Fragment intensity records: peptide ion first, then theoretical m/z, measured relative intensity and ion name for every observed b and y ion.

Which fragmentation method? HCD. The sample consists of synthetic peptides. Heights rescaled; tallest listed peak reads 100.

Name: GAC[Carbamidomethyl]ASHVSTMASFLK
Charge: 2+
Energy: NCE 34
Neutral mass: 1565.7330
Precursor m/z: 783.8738
#mz Abund annotation
129.0659 16.14 b2
147.1128 100.00 y1
260.1969 62.11 y2
289.0965 47.02 b3
360.1336 15.30 b4
407.2653 33.15 y3
494.2973 24.40 y4
501.7102 7.08 b10^2
560.7946 32.10 y10^2
565.3344 18.16 y5
580.7448 8.94 b12^2
584.2245 48.24 b6
683.2930 66.99 b7
696.3749 14.49 y6
770.3250 15.33 b8
797.4226 18.15 y7
871.3727 20.04 b9
884.4546 91.70 y8
983.5230 66.46 y9
1002.4131 19.57 b10
1073.4503 22.74 b11
1120.5819 41.31 y10
1160.4823 39.94 b12
1207.6140 30.18 y11
1278.6511 15.62 y12
1307.5507 21.35 b13
1420.6348 12.85 b14

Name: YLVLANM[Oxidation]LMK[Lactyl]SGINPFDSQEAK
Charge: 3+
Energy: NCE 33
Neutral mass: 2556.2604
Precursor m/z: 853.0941
#mz Abund annotation
147.1128 38.79 y1
218.1499 16.11 y2
277.1547 71.78 b2
376.2231 30.37 b3
562.2831 20.08 y5
677.3101 14.88 y6
824.3785 13.42 y7
921.4312 100.00 y8
1035.4741 33.37 y9
1205.5797 12.33 y11
1292.6117 11.88 y12

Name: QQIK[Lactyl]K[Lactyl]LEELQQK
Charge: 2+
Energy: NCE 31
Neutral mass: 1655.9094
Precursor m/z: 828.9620
#mz Abund annotation
147.1128 63.04 y1
257.1244 57.62 b2
275.1714 25.34 y2
370.2085 45.17 b3
403.2299 20.61 y3
442.2660 0.89 b6^2
516.3140 32.28 y4
570.3246 14.16 b4
644.3614 38.40 y9^2
645.3566 36.18 y5
770.4407 9.67 b5
774.3992 44.53 y6
883.5247 3.01 b6
887.4833 100.00 y7
1012.5673 5.00 b7
1087.5994 39.04 y8
1141.6100 11.38 b8
1254.6940 1.59 b9
1287.7155 34.84 y9
1400.7996 21.25 y10

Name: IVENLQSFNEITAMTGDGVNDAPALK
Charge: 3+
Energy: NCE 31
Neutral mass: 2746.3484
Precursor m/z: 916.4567
#mz Abund annotation
147.1128 77.59 y1
213.1598 58.01 b2
260.1969 30.32 y2
428.2867 100.00 y4
456.2453 11.30 b4
499.3239 69.68 y5
697.3879 37.06 b6
728.3937 17.36 y7
884.4836 41.09 y9
1056.5320 37.48 y11
1157.5797 16.42 y12
1174.5739 16.17 b10

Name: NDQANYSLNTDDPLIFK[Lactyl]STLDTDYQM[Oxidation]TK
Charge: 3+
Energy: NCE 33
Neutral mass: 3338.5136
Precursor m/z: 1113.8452
#mz Abund annotation
147.1128 100.00 y1
230.0771 64.36 b2
248.1605 75.39 y2
358.1357 98.54 b3
429.1729 62.35 b4
706.2791 82.81 b6
906.3952 34.79 b8

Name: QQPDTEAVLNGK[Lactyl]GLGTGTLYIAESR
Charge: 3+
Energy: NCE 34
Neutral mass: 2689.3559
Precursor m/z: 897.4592
#mz Abund annotation
175.1190 13.98 y1
257.1244 18.32 b2
262.1510 27.10 y2
354.1772 1.49 b3
391.1936 12.27 y3
462.2307 31.52 y4
469.2041 1.60 b4
570.2518 1.54 b5
575.3148 23.16 y5
699.2944 4.09 b6
738.3781 37.89 y6
770.3315 11.79 b7
841.4232 4.30 b16^2
851.4622 14.61 y7
869.4000 18.85 b8
952.5098 13.87 y8
982.4840 9.28 b9
1009.5313 50.59 y9
1096.5270 3.56 b10
1110.5790 29.08 y10
1111.5868 14.60 y21^2
1150.5920 10.85 b22^2
1153.5483 10.49 b11
1167.6005 100.00 y11
1280.6844 11.91 y12
1337.7059 55.86 y13
1353.6644 2.19 b12
1410.6859 2.87 b13
1537.8220 2.83 y14
1594.8435 5.32 y15
1708.8865 2.97 y16

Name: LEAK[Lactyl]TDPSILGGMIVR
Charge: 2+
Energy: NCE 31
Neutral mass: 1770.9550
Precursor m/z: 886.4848
#mz Abund annotation
175.1190 12.93 y1
243.1339 29.25 b2
274.1874 5.63 y2
314.1711 15.06 b3
387.2714 3.79 y3
514.2871 14.45 b4
518.3119 1.65 y4
521.8075 2.24 y10^2
575.3334 6.20 y5
579.3210 1.23 y11^2
615.3348 0.82 b5
632.3549 24.98 y6
729.9029 1.56 y13^2
730.3618 7.10 b6
745.4389 26.15 y7
765.4214 0.75 y14^2
827.4146 0.78 b7
858.5229 3.93 y8
945.5550 3.63 y9
1027.5306 4.10 b9
1042.6078 100.00 y10
1140.6146 1.49 b10
1157.6348 28.49 y11
1197.6361 0.17 b11
1258.6824 32.28 y12
1458.7985 0.22 y13
1529.8356 3.32 y14

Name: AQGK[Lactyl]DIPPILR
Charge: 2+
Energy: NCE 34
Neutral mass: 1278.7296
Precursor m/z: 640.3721
#mz Abund annotation
175.1190 14.39 y1
200.1030 21.39 b2
257.1244 5.77 b3
288.2030 6.95 y2
298.2000 1.10 y5^2
457.2405 2.97 b4
498.3398 9.72 y4
512.3135 0.87 y8^2
572.2675 4.58 b5
595.3926 100.00 y5
685.3515 1.67 b6
708.4767 30.86 y6
823.5036 40.58 y7
1023.6197 6.66 y8
1080.6411 56.59 y9

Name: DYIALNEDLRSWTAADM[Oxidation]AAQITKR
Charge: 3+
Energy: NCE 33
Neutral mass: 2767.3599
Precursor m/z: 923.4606
#mz Abund annotation
175.1190 21.96 y1
279.0975 100.00 b2
392.1816 92.58 b3
463.2187 73.93 b4
576.3028 20.21 b5
690.3457 4.54 b6
819.3883 12.35 b7
934.4153 9.29 b8
1047.4993 8.17 b9
1290.6324 6.09 b11

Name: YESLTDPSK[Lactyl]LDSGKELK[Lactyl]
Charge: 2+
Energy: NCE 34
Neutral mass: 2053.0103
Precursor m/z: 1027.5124
#mz Abund annotation
219.1339 31.57 y1
293.1132 48.54 b2
380.1452 34.42 b3
461.2606 7.59 y3
589.3555 9.07 y4
646.3770 13.04 y5
673.3641 14.73 y11^2
733.4091 47.07 y6
848.4360 28.47 y7
961.5201 30.83 y8
1345.7209 100.00 y11
1460.7479 18.10 y12
1561.7955 19.04 y13

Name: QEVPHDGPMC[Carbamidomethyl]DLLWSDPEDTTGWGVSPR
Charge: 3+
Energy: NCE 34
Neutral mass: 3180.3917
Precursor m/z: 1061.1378
#mz Abund annotation
175.1190 89.60 y1
258.1085 23.11 b2
272.1717 32.86 y2
359.2037 27.83 y3
515.2936 23.74 y5
960.4897 28.71 y9
1301.6121 100.00 y12
1689.7504 26.20 y15

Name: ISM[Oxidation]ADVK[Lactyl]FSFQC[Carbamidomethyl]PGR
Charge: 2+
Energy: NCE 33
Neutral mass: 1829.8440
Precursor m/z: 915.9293
#mz Abund annotation
175.1190 52.78 y1
201.1234 14.04 b2
329.1932 100.00 y3
348.1588 12.48 b3
419.1959 7.97 b4
534.2228 21.22 b5
633.2913 14.48 b6

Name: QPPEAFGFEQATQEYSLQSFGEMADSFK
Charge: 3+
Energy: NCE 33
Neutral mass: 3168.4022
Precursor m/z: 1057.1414
#mz Abund annotation
147.1128 66.01 y1
226.1186 100.00 b2
294.1812 91.39 y2
323.1714 18.34 b3
381.2133 81.64 y3
567.2773 71.28 y5
1003.4520 26.46 b9

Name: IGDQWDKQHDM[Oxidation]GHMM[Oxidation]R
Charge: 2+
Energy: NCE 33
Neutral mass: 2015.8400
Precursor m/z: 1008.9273
#mz Abund annotation
171.1128 58.50 b2
175.1190 100.00 y1
286.1397 62.84 b3
322.1544 64.31 y2
414.1983 66.16 b4
794.3106 98.73 y6